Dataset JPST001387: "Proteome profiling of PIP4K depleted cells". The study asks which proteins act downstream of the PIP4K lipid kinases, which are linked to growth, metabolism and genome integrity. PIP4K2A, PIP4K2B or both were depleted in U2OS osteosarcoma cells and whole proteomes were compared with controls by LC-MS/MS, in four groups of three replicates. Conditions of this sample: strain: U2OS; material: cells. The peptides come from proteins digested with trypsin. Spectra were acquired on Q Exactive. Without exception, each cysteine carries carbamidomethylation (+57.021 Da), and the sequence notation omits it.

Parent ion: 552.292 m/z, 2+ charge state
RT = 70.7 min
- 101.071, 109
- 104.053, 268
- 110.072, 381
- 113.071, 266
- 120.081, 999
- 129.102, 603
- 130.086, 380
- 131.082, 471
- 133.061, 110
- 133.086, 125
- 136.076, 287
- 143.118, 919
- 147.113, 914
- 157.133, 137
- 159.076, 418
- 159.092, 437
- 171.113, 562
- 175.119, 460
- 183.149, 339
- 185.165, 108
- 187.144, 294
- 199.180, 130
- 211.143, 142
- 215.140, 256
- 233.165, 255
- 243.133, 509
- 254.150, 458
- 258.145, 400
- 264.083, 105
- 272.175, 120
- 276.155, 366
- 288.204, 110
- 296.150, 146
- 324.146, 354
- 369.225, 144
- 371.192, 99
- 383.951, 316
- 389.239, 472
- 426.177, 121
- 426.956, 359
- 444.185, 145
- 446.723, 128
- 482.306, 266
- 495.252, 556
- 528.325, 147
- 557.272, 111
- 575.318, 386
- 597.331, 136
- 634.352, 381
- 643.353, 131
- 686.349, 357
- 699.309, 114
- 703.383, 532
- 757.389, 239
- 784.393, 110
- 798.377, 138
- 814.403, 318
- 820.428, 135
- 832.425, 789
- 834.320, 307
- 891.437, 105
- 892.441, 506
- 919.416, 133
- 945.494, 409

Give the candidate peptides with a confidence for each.
1. GTLEQWIEK: 99%

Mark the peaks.
imm Q 101.071
y1-H2O 129.102
y1-NH3 130.086
a2 131.082
y1 147.113
b2 159.076
imm W 159.092
b3-H2O 254.150
y2-H2O 258.145
y2 276.155
int LEQ 371.192
y3 389.239
int EQW-H2O 426.177
int EQW 444.185
int LEQW 557.272
y4 575.318
y5-NH3 686.349
y5 703.383
y6-H2O 814.403
y6 832.425

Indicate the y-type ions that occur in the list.
y1, y2, y3, y4, y5 and y6.